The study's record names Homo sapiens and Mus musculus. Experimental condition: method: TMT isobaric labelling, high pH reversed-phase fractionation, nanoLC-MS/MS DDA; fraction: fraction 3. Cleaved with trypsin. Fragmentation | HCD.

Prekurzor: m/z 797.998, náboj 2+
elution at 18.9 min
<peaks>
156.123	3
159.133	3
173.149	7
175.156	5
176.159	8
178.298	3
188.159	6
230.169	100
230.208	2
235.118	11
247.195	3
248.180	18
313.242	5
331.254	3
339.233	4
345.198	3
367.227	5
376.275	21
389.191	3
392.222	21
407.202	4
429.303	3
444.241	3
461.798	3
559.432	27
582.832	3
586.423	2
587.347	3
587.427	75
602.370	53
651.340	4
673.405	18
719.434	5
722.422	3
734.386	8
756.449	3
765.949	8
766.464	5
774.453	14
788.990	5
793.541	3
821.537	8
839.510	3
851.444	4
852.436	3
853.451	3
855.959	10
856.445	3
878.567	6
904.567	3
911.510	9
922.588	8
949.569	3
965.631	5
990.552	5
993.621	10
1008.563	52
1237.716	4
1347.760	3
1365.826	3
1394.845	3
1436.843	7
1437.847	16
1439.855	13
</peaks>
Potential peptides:
* [+229.1629]-K[+229.1629]PHTAPEK[+229.1629] - 99%
Modifications: a TMT 6/10/11-plex tag on the N-terminus, a TMT 6/10/11-plex tag on K1 and a TMT 6/10/11-plex tag on K8
Theoretical neutral mass: 1593.9811 Da
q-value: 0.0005
Source protein: Ankyrin-2 (Ank2, Q8C8R3)
Position in protein: 1620-1627
Measured neutral mass: 1593.981 Da
Identified fragments: 230.169 [tag ion], 235.118 [int(PH)], 376.275 [y1], 407.202 [int(PHTA)], 461.798 [b4^2], 559.432 [a1], 587.427 [b1], 602.370 [y3], 673.405 [y4], 756.449 [y5-H2O], 774.453 [y5], 788.990 [precursor-H2O^2], 793.541 [a3], 821.537 [b3], 904.567 [b4-H2O], 911.510 [y6], 922.588 [b4], 965.631 [a5], 990.552 [y7-H2O], 993.621 [b5], 1008.563 [y7]